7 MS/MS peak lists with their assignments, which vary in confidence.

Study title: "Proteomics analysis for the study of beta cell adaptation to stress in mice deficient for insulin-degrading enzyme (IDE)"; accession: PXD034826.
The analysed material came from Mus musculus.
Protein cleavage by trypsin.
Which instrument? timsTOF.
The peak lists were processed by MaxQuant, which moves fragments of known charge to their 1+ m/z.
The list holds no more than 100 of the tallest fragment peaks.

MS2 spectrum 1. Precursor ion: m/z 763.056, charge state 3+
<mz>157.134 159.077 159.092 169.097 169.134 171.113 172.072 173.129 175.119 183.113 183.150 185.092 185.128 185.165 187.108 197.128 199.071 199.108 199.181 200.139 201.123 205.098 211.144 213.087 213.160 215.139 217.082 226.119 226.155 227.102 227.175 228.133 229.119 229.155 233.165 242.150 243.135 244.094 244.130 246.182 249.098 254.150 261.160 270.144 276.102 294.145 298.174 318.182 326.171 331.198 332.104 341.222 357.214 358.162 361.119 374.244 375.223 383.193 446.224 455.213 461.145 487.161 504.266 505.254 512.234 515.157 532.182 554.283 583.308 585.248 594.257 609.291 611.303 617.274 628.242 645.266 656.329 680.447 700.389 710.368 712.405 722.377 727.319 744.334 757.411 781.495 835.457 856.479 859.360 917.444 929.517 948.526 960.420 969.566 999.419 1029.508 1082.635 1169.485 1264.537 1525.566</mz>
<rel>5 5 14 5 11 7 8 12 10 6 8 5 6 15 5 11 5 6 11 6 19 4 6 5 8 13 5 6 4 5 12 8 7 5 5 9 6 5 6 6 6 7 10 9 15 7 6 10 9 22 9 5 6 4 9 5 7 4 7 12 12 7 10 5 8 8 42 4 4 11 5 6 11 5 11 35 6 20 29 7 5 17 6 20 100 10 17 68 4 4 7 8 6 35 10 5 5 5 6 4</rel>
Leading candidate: (cam)-GGC(cam)EAIVDTGTSLLVGPVEEVK (confidence 70%) or anything else (confidence 30%)
Peaks accounted for: 757.41 = y7, 856.48 = y8, 532.18 = b5, 969.57 = y9, 645.27 = b6, 700.39 = y6, 744.33 = b7, 455.21 = int. PVEE, 461.15 = b4, 504.27 = y4, 999.42 = b10-H2O, 361.12 = int. C(cam)EA, 332.10 = b3, 326.17 = int. PVE, 172.07 = b2, 375.22 = y3, 254.15 = int. VGP, 357.21 = y3-H2O, 960.42 = b9, 246.18 = y2, 617.27 = a6, 1082.64 = y10, 229.16 = y2-NH3, 383.19 = int. GPVE, 554.28 = int. PVEEV, 358.16 = int. VEE, 859.36 = b8

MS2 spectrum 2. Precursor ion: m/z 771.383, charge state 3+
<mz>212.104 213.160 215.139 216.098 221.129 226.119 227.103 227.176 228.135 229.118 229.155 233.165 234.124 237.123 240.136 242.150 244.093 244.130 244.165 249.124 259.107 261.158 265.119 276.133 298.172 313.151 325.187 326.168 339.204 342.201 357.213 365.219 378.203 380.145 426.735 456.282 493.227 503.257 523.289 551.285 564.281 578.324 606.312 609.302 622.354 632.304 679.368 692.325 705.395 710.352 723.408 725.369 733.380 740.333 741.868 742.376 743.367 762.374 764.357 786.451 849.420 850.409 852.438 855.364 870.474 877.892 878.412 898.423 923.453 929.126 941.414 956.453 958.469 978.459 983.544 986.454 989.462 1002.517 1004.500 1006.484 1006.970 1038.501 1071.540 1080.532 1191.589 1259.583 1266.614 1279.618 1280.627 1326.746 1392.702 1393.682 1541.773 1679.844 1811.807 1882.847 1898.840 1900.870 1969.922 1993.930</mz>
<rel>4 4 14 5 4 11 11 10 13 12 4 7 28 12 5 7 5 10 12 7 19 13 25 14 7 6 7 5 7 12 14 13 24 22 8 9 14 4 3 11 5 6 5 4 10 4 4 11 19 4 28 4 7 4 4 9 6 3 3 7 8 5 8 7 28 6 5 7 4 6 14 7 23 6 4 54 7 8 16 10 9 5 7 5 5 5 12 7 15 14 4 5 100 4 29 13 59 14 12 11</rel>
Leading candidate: unassigned

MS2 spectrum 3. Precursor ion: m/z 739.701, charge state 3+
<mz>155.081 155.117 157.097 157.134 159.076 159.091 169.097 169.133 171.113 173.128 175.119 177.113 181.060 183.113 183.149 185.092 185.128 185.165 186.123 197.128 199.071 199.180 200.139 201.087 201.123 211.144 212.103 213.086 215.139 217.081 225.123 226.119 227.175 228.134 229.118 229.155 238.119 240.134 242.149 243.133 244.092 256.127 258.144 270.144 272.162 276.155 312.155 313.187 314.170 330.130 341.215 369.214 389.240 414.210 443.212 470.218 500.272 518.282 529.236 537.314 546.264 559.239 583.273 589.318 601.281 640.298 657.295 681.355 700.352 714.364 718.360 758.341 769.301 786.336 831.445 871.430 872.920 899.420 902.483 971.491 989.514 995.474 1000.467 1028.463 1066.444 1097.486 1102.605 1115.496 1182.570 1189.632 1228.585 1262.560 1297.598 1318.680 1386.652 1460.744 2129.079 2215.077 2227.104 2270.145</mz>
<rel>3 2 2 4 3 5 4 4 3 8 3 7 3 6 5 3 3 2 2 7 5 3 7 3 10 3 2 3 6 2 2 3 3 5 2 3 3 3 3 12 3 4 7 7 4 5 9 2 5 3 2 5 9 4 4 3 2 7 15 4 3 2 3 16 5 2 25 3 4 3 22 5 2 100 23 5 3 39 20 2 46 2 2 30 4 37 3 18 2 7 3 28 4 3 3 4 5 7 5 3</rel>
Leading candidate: (cam)-RAEDQELESLSAIEAELEK (confidence 55%) or RAE(cam)DQELESLSAIEAELEK (confidence 15%) or anything else (confidence 30%)
Peaks accounted for (best match): 786.34 = b6, 989.51 = y9, 899.42 = b7, 1097.49 = b9-H2O, 1028.46 = b8, 657.30 = b5, 831.45 = y7, 718.36 = y6, 902.48 = y8, 1115.50 = b9, 589.32 = y5, 529.24 = b4, 243.13 = int. EL, 201.12 = int. SL, 389.24 = y3, 173.13 = int. SL-CO, 518.28 = y4, 1189.63 = y11, 258.14 = y2-H2O, 215.14 = int. EL-CO, 183.11 = int. SL-H2O, 314.17 = int. AIE, 871.43 = a7, 199.07 = int. ES-H2O, 276.16 = y2, 758.34 = a6, 443.21 = int. IEAE, 414.21 = b3, 1297.60 = b11-H2O, 272.16 = int. LSA, 157.13 = int. AI-CO, 700.35 = y6-H2O, 1102.61 = y10, 185.13 = int. AI, 201.09 = int. AE, 1318.68 = y12, 1228.59 = b10, 244.09 = int. DQ, 330.13 = int. EAE, 1386.65 = b12, 159.08 = int. SA, 1000.47 = a8, 225.12 = int. EL-H2O, 217.08 = int. ES, 500.27 = y4-H2O

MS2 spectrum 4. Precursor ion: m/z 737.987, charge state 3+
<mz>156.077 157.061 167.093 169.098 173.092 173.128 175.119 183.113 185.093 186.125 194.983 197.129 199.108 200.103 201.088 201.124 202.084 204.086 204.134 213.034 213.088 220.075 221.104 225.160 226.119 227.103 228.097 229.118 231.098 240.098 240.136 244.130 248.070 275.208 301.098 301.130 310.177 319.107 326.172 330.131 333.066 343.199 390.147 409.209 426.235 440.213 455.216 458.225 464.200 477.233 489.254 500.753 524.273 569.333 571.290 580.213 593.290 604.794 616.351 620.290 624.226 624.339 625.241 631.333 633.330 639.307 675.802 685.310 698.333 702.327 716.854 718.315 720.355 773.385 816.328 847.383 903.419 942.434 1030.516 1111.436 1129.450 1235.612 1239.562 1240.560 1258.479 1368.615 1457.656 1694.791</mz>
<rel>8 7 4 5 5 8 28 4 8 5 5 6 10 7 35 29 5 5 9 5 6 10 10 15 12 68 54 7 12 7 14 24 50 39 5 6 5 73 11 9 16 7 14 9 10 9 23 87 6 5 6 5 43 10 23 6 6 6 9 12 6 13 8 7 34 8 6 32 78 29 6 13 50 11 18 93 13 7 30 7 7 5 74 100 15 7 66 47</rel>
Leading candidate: SC(cam)AAEPEVEPEAH(cam)EGDGDKK (confidence 15%) or SC(cam)AAEPEVEPEAHEGDGD(cam)KK (confidence 5%) or SC(cam)AAEPEVEPEAHEGD(cam)GDKK (confidence 5%) or SC(cam)AAEPEVEPEAHE(cam)GDGDKK (confidence 5%) or anything else (confidence 70%)
Peaks accounted for (best match): 1240.56 = y11 13C, 847.38 = y15^2, 1239.56 = y11, 319.11 = b3, 248.07 = b2, 275.21 = y2, 455.22 = int. EPEV, 390.15 = b4, 620.29 = y11^2, 326.17 = int. PEV, 220.08 = a2, 942.43 = y8, 1368.62 = y12, 675.80 = y12-H2O^2, 301.10 = b3-H2O

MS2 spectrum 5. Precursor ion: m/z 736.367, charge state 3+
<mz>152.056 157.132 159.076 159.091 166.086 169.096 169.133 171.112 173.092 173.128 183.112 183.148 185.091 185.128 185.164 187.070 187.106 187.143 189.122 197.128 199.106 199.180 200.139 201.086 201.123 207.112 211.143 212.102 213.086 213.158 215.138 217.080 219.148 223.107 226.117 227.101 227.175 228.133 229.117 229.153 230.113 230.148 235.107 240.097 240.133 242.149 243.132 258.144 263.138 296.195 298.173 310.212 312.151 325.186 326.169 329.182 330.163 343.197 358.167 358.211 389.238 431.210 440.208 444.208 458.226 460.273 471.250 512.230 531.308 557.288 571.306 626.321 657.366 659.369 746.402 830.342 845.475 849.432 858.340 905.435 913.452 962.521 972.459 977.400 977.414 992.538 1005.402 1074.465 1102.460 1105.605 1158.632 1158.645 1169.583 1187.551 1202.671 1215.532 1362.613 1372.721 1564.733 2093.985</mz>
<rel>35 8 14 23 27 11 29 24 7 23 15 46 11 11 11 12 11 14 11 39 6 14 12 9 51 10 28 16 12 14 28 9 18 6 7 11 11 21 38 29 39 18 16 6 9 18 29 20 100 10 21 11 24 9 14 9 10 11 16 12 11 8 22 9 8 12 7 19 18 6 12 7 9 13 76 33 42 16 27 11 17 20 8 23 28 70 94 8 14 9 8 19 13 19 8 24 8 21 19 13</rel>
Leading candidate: LGVENC(cam)YFPIFVSQAALEK plus a sodium ion in place of a proton (+21.982 Da), site not determined (confidence 90%)
Peaks accounted for: 1005.40 = b8, 746.40 = y7, 992.54 = y9, 845.48 = y8, 830.34 = a7, 977.41 = a8, 858.34 = b7, 171.11 = b2, 1215.53 = b10, 258.14 = y2-H2O, 1187.55 = a10, 531.31 = y5, 1102.46 = b9, 2093.99 = y18, 659.37 = y6, 460.27 = y4, 358.21 = int. FPI, 389.24 = y3, 1202.67 = y11, 1362.61 = b11, 1074.47 = a9

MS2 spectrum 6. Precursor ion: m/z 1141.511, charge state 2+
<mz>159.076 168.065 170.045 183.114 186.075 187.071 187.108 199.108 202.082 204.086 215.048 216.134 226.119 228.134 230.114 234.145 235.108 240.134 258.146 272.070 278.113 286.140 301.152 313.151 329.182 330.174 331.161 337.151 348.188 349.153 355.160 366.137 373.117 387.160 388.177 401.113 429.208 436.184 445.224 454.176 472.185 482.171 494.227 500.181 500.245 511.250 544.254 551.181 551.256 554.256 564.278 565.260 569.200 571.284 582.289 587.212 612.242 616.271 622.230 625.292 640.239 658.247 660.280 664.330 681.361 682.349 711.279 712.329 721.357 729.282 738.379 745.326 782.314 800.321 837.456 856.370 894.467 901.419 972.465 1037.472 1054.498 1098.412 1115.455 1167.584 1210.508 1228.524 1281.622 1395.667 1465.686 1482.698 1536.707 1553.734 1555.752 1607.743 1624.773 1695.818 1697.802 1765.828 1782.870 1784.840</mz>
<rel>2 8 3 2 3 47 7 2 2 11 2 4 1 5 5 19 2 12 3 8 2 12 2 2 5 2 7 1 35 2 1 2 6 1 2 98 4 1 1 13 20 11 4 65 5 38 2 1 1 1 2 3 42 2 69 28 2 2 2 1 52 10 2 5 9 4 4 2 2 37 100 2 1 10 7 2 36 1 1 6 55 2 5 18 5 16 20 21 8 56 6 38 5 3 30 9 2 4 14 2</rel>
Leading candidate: C(pyrocam)AGEVSAAASNNIC(cam)GVGVAYNSK (confidence 75%) or anything else (confidence 25%)
Peaks accounted for: 738.38 = y7, 401.11 = b4, 582.29 = y5, 500.18 = b5, 1482.70 = y14, 1054.50 = y10, 640.24 = b7-H2O, 187.07 = int. GE, 569.20 = b6-H2O, 511.25 = y4, 1553.73 = y15, 729.28 = b8, 894.47 = y9, 348.19 = y3, 1624.77 = y16, 587.21 = b6, 1395.67 = y13, 472.19 = a5, 1281.62 = y12, 234.15 = y2, 1167.58 = y11, 1228.52 = b13, 286.14 = int. GEV, 240.13 = int. VSA-H2O, 482.17 = b5-H2O, 800.32 = b9, 658.25 = b7, 1695.82 = y17, 681.36 = y6, 1465.69 = y14-NH3, 272.07 = b3, 331.16 = y3-NH3, 837.46 = y8, 187.11 = int. VS, 1536.71 = y15-NH3, 373.12 = a4, 1037.47 = y10-NH3, 228.13 = int. NI, 1210.51 = b13-H2O, 230.11 = int. SAA, 664.33 = y6-NH3, 329.18 = int. VSAA, 711.28 = b8-H2O, 429.21 = int. SNNI, 494.23 = y4-NH3, 216.13 = y2-H2O, 1765.83 = y18-NH3, 258.15 = int. VSA, 565.26 = y5-NH3, 1607.74 = y16-NH3, 1098.41 = b12-NH3, 278.11 = int. YN, 349.15 = int. AYN, 330.17 = y3-H2O, 301.15 = int. SAAA, 235.11 = int. AY, 721.36 = y7-NH3, 215.05 = b2, 159.08 = int. SA, 564.28 = y5-H2O, 202.08 = int. SN, 387.16 = int. ASNN, 436.18 = int. AYNS, 782.31 = b9-H2O

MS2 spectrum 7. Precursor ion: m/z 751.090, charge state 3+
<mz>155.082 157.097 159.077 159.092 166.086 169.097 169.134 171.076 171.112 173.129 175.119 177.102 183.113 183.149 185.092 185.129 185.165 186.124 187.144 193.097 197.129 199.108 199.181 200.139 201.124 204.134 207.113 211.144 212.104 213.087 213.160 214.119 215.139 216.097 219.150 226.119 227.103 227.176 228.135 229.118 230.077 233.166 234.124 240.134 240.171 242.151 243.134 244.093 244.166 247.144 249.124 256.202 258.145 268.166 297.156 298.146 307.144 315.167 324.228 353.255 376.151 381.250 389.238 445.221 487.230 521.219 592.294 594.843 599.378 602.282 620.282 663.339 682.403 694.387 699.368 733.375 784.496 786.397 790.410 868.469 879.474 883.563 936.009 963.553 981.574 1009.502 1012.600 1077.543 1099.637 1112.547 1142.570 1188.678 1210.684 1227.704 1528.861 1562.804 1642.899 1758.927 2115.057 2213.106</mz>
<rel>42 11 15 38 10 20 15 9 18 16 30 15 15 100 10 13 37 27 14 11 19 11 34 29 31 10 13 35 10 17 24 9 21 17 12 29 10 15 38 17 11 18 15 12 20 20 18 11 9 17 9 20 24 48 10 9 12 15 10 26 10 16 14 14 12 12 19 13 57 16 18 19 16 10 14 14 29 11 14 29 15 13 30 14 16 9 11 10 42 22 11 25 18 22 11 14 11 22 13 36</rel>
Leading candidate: IGPILDNSTLQSEVK(cam)PILEK (confidence 90%)
Elemental formula: C100H171N25O33
Theoretical neutral mass: 2250.2471 Da
Cleavages seen: 13 of 19
Residues the ladder does not order: I1-G2, S8-L10, P16-I17, L18-K20
Peaks accounted for: 599.38 = y5, 268.17 = b3, 1099.64 = y9, 936.01 = y16^2, 784.50 = y6, 353.26 = a4, 258.15 = y2-H2O, 1227.70 = y10, 240.17 = a3, 171.11 = b2, 1210.68 = y10-NH3, 381.25 = b4, 879.47 = y15^2, 389.24 = y3, 883.56 = y7, 1642.90 = y14, 1528.86 = y13, 1012.60 = y8, 324.23 = int. PIL, 694.39 = y18^3